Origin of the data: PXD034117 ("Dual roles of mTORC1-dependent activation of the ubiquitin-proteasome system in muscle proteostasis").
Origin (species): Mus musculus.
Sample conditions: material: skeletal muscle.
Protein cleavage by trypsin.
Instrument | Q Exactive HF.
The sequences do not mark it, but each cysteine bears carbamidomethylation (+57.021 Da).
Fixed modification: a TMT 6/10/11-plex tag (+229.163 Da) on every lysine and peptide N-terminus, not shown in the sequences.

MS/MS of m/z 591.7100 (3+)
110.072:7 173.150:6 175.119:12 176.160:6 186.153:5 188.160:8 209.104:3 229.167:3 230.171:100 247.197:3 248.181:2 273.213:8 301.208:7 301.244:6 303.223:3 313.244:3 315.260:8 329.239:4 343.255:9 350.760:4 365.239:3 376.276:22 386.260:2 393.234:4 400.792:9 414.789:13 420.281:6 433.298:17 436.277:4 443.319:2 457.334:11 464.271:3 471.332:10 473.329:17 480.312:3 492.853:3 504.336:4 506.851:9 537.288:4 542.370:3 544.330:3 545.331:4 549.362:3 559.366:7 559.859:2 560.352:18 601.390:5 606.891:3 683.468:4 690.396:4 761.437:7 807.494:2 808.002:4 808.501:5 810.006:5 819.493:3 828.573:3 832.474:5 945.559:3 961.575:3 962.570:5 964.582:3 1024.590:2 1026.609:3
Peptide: LKQLAAEQGK
Assignment confidence: 90%
Competing matches: nothing close
Modifications: only the fixed ones; Elemental formula: C71[13C]12H144N17[15N]3O21; Precursor mass error: -2.6 ppm; Explained intensity: 48%; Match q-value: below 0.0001; Source protein: Electron transfer flavoprotein-ubiquinone oxidoreductase, mitochondrial (Etfdh, Q921G7); Residues: 86-95
Ion assignments: y1+ at 376.276, y2+ at 433.298, y4+ at 690.396, y5+ at 761.437, y6+ at 832.474, y7+ at 945.559, b1+ at 343.255, b2++ at 350.760, b3+ at 828.573, b3++ at 414.789, b4++ at 471.332, b5++ at 506.851, b6++ at 542.370, b7++ at 606.891, y3-NH3+ at 544.330, a1+ at 315.260, intact tag at 230.171